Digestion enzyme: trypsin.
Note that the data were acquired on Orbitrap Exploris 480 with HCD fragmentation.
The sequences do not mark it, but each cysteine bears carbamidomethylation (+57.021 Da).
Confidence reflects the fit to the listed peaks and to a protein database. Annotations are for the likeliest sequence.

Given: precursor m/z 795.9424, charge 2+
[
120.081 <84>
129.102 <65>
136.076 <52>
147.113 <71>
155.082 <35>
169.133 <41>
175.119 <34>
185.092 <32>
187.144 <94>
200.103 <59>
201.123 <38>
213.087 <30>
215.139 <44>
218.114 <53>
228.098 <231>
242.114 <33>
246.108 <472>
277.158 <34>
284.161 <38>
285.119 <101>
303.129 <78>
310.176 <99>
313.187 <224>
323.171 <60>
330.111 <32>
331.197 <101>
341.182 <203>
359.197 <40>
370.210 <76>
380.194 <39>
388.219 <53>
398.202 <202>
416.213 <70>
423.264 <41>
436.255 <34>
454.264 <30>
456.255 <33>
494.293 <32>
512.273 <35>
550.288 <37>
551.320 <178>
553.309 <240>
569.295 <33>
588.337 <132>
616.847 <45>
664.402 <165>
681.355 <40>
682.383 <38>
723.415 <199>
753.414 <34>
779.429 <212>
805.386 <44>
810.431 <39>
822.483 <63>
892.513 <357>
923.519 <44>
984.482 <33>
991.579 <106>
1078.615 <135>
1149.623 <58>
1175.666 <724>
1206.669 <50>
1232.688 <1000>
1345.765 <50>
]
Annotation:
y1-H2O	129.102
immonium Y	136.076
y1	147.113
int(GP)	155.082
int(PS)	185.092
int(TI-CO)	187.144
int(TI)	215.139
a3	218.114
b3-H2O	228.098
int(GPS)	242.114
b3	246.108
int(PSV)	284.161
y2	310.176
b4-H2O	341.182
a5	388.219
b5-H2O	398.202
b5	416.213
y3	423.264
y4	494.293
int(PSVID)	512.273
y5	551.320
y11++	588.337
y12++	616.847
y6	664.402
b8-H2O	681.355
y7	779.429
y8	892.513
y9	991.579
y10	1078.615
y11	1175.666
y12	1232.688
y13	1345.765
Top candidate: SGTIGPSVIDIGALYK
P(correct): 0.99
Molecular formula: C72H119N17O23
Monoisotopic mass: 1589.8665 Da
Share of listed intensity explained: 71%
Cleavages seen: 13 of 15
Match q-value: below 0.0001
Observed mass: 1589.870 Da
Residues whose order the peaks leave open: S1-T3
Probable co-eluting peptide: EM(ox)AADNKLLGQFDLVGLPPSPR (3+), giving y1 175.119, y4 456.255, y5 553.309, y7 723.415, y8 822.483